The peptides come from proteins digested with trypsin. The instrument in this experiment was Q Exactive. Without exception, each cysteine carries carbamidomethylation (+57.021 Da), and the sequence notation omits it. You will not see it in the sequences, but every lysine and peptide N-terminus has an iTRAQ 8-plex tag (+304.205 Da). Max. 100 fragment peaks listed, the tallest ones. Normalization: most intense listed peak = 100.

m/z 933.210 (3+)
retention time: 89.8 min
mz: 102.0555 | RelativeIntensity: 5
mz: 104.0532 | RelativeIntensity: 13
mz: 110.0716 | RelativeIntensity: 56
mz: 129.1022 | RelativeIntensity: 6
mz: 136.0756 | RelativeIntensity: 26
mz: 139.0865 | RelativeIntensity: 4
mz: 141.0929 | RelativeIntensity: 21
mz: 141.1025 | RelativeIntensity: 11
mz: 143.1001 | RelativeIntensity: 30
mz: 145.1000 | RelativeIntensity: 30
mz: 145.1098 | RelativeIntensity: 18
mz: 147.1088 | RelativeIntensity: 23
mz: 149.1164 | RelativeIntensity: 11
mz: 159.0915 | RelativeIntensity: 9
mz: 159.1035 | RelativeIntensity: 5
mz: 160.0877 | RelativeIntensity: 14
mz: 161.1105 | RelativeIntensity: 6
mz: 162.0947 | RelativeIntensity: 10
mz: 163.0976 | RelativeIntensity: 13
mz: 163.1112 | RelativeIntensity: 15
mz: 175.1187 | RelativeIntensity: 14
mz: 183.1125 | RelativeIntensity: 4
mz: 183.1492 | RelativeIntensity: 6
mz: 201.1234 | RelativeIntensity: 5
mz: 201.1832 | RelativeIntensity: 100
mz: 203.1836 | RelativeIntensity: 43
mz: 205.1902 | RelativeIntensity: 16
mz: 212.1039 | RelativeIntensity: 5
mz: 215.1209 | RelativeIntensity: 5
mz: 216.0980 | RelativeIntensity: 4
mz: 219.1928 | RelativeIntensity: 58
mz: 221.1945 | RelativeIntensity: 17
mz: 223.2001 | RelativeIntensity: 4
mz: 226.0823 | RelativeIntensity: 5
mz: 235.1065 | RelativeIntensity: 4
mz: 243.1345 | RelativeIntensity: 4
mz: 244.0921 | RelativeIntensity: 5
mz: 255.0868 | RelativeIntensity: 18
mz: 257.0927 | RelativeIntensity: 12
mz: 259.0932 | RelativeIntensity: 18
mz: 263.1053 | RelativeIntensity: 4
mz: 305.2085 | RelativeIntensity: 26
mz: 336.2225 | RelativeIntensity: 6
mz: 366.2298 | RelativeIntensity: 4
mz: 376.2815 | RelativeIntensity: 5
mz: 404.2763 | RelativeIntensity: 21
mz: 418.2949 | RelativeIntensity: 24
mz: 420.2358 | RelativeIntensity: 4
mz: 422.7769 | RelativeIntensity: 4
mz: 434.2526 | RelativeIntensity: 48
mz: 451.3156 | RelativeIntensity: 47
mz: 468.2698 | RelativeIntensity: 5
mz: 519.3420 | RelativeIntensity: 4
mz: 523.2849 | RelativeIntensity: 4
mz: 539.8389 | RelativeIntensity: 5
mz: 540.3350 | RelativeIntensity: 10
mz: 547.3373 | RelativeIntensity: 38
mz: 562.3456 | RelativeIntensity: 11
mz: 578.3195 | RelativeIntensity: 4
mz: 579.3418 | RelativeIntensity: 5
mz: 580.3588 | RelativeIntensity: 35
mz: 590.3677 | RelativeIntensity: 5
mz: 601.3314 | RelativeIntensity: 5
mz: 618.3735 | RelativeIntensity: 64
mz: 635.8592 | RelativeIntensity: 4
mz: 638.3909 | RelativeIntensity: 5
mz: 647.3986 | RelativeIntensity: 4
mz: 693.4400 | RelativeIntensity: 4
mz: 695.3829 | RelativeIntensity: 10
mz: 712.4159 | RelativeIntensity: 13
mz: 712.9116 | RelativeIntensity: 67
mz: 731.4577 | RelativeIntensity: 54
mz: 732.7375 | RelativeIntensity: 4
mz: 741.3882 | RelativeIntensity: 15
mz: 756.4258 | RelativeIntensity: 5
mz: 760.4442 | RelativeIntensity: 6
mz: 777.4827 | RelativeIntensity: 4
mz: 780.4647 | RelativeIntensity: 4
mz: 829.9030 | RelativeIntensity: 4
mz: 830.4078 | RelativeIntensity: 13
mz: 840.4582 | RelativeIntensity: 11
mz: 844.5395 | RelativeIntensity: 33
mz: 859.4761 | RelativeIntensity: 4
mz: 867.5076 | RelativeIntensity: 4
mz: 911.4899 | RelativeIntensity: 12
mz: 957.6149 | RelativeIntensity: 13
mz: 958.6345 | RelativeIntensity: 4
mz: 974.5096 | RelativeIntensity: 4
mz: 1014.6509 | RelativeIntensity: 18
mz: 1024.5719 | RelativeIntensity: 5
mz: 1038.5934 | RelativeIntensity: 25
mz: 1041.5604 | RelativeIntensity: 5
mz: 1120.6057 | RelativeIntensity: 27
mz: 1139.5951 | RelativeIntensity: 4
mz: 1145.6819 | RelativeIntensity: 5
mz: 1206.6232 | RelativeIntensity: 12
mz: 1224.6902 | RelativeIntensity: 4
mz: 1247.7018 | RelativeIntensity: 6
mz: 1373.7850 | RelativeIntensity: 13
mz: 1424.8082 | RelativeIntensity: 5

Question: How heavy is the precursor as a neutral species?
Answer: A neutral mass of 2796.608 Da follows from (m/z − 1.00728) × 3.

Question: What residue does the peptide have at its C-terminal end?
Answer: That is lysine (K).

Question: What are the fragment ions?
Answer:
| m/z | ion |
|---|---|
| 451.3156 | y1 |
| 580.3588 | y2 |
| 695.3829 | y3 |
| 1424.8082 | y7 |
| 712.9116 | y7++ |
| 434.2526 | b1 |
| 547.3373 | b2 |
| 618.3735 | b3 |
| 731.4577 | b4 |
| 844.5395 | b5 |
| 957.6149 | b6 |
| 1014.6509 | b7 |
| 1145.6819 | b8 |
| 1373.7850 | b10 |
| 562.3456 | y2-H2O |
| 519.3420 | a2 |
| 974.5096 | int PAEKDE |
| 102.0555 | immonium E |
| 104.0532 | immonium M |
| 305.2085 | intact tag |

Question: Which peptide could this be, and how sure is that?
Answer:
#1 ELAILLGMLDPAEKDEK (high, 99%)